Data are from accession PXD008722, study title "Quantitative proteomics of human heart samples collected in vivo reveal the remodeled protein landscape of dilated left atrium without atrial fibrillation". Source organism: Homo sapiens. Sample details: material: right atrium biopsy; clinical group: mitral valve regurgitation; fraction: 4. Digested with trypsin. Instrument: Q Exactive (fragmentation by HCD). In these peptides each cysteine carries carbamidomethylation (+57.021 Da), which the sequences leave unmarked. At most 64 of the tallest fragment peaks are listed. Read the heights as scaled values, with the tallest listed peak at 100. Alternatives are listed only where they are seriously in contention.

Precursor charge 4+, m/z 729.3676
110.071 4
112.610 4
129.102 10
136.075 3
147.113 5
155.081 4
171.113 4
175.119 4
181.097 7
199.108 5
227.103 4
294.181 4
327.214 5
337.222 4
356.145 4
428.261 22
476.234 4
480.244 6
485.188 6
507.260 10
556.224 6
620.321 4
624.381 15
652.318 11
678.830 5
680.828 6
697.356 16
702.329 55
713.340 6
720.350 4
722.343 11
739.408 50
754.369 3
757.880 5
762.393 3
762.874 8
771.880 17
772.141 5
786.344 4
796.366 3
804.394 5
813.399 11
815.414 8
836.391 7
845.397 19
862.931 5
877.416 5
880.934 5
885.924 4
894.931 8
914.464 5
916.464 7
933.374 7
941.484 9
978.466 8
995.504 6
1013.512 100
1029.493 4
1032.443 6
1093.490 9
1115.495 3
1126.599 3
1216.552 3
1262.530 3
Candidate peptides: {"RVATPVDW(ox)KDGDSVM(ox)VLPTIPEEEAK": "90%"}
Modified residues: oxidation on W8 and oxidation on M15 | Calculated monoisotopic mass: 2913.4430 Da | Explained intensity: 71% | Bonds covered: 16 of 25 | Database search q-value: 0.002 | From protein: Peroxiredoxin-6 (PRDX6, P30041) | Observed mass: 2913.441 Da | Order taken from the database: R1-A3, P5-V6, K9-D12, P21-E22, E23-A25
Assignments: 147.113 = y1+, 476.234 = y4+, 702.329 = y6+, 815.414 = y7+, 916.464 = y8+, 1013.512 = y9+, 507.260 = y9++, 1126.599 = y10+, 327.214 = b3+, 428.261 = b4+, 624.381 = b6+, 739.408 = b7+, 941.484 = b8+, 678.830 = b12++, 722.343 = b13++, 771.880 = b14++, 845.397 = b15++, 894.931 = b16++, 129.102 = y1-H2O+, 995.504 = y9-H2O+, 713.340 = b13-H2O++, 762.874 = b14-H2O++, 836.391 = b15-H2O++, 885.924 = b16-H2O++, 171.113 = internal-VA, 181.097 = internal-TP-H2O, 199.108 = internal-TP, 227.103 = internal-PE, 356.145 = internal-PEE, 485.188 = internal-PEEE, 556.224 = internal-PEEEA